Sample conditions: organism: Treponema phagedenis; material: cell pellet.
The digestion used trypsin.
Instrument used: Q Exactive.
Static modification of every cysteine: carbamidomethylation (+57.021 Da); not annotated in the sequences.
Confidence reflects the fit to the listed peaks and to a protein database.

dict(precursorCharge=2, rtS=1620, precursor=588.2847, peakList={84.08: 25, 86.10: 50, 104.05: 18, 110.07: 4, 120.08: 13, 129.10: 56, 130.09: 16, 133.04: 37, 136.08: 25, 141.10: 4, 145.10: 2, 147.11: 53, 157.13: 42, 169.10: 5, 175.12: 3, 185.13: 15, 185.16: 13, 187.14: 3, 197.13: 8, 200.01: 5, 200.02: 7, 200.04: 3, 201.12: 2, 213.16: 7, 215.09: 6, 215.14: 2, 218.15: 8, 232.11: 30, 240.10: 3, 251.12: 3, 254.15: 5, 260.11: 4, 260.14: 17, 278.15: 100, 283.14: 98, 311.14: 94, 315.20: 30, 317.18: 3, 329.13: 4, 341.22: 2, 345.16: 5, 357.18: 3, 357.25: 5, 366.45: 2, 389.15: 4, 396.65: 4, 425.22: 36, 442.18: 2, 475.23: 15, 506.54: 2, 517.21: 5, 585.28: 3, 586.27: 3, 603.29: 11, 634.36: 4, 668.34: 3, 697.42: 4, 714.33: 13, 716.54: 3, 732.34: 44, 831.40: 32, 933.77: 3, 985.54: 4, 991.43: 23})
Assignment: ALCVEQCPAK
P(correct): 99%
Modified residues: only the fixed ones; Elemental formula: C48H82N14O16S2; Matched intensity: 47%; Bonds covered: 8 of 9; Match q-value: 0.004; Measured neutral mass: 1174.555 Da; Peptide ends: one end was not made by the enzyme; Order not shown by the fragments: A1-L2
Fragment ions:
147.11: y1
218.15: y2
315.20: y3
475.23: y4
603.29: y5
732.34: y6
831.40: y7
991.43: y8
185.13: b2
345.16: b3
129.10: y1-H2O
130.09: y1-NH3
201.12: y2-NH3
586.27: y5-NH3
714.33: y6-H2O
157.13: a2
329.13: internal CPA
357.18: internal VEQ
389.15: internal CVE
517.21: internal CVEQ
84.08: Imm-K-NH3
86.10: Imm-L/I
133.04: Imm-C(cam)